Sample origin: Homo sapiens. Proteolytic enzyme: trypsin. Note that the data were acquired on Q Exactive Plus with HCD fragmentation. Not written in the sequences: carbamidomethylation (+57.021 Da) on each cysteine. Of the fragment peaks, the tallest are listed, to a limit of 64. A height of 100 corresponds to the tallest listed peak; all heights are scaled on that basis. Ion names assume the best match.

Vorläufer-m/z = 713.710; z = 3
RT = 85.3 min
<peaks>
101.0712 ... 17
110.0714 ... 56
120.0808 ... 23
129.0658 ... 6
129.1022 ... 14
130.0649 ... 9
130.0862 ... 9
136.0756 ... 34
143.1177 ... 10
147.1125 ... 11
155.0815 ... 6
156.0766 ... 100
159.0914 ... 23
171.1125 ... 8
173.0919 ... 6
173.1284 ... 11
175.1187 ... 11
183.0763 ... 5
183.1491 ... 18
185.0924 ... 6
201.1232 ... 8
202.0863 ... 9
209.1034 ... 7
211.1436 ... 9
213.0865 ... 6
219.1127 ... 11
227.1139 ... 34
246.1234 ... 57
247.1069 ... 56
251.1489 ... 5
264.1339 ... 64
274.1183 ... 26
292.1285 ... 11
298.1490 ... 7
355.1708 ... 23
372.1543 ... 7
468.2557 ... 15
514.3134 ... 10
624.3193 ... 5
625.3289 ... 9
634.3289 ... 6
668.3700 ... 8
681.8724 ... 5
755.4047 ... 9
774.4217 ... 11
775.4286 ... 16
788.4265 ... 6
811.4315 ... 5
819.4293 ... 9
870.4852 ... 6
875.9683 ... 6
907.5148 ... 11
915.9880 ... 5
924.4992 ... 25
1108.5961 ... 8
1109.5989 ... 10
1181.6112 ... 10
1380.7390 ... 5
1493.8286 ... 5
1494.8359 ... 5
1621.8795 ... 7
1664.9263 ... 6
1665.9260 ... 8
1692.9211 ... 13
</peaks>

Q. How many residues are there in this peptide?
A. It has 19 residues.

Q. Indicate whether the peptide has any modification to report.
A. Negative.

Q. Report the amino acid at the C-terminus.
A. Histidine, i.e. H.

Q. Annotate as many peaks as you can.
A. y1 +H = 156.0766 | y2 +A = 227.1139 | y3 +A = 298.1490 | y4 +G = 355.1708 | y5 +L = 468.2557 | y7 +SL = 668.3700 | y8 +S = 755.4047 | y15++ = 819.4293 | y16++ +L = 875.9683 | y17++ +P = 924.4992 | b2 +QY = 292.1285 | y2-H2O = 209.1034 | y17-NH3++ = 915.9880 | b2-H2O = 274.1183 | b3-NH3 = 372.1543 | b10-NH3 = 1181.6112 | a1 = 101.0712 | a2 = 264.1339 | internal GA = 129.0658 | internal LG-CO = 143.1177 | internal LG = 171.1125 | internal SL-CO = 173.1284 | internal PL-CO = 183.1491 | internal SL = 201.1232 | internal PL = 211.1436 | internal PLFR = 514.3134 | imm(H) = 110.0714 | imm(F) = 120.0808 | imm(Y) = 136.0756 | imm(W) = 159.0914

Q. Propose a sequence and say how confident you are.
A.
1. QYPLFRPPAQWSSLLGAAH - 99%

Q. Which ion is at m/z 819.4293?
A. m/z 819.4293: y15++, the last 15 residues (FRPPAQWSSLLGAAH), charge 2+.